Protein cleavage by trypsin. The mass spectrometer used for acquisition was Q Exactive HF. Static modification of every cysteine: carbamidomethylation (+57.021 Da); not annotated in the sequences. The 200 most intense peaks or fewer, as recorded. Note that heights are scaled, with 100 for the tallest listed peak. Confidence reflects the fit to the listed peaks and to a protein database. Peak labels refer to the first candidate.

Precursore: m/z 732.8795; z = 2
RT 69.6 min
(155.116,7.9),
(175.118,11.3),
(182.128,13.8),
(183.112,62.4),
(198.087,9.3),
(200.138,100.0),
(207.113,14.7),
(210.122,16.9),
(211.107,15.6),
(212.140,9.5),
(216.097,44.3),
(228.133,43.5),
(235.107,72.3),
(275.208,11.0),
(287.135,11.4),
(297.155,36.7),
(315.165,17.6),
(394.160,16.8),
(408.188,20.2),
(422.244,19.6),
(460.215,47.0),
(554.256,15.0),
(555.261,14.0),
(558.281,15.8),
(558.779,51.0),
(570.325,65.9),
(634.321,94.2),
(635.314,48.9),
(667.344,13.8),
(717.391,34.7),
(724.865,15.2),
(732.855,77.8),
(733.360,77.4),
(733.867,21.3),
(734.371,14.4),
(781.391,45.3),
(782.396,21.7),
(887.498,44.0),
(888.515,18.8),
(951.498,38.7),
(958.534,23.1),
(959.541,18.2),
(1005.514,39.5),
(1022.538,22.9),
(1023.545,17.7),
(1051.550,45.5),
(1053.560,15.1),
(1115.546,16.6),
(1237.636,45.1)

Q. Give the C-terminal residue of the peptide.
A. K, that is, lysine.

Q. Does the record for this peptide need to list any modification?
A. Yes, the following: oxidation on M11.

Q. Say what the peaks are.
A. 275.208: y2 +KK | 422.244: y3 +M[+15.9949] | 634.321: y5 +PD | 781.391: y6 +F | 951.498: y8 +GI | 1022.538: y9 +A | 1237.636: y11 +SQ | 228.133: b2 +QV | 315.165: b3 +S | 570.325: y5-CH4SO | 717.391: y6-CH4SO | 887.498: y8-CH4SO | 958.534: y9-CH4SO | 1005.514: y9-NH3 | 210.122: b2-H2O | 211.107: b2-NH3 | 297.155: b3-H2O | 554.256: b6-NH3 | 667.344: b7-NH3 | 200.138: a2 | 198.087: int. SQ-H2O | 216.097: int. SQ | 287.135: int. SQA | 782.396: y6 isotope | 959.541: y9-CH4SO isotope | 1023.545: y9 isotope

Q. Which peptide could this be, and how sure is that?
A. QVSQAGIFPDM[+15.9949]KK
Estimated probability: 0.99

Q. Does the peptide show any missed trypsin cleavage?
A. Missed cleavages: 1; C-terminal to K12.

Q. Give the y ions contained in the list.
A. y2, y3, y5, y6, y8, y9 and y11.

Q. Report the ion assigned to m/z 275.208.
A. m/z: 275.208 | Ion: y2 | Description: the last 2 residues (KK), charge 1+

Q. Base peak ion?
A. You are looking at a2 at m/z 200.138, which corresponds to the first 2 residues (QV), charge 1+, minus CO.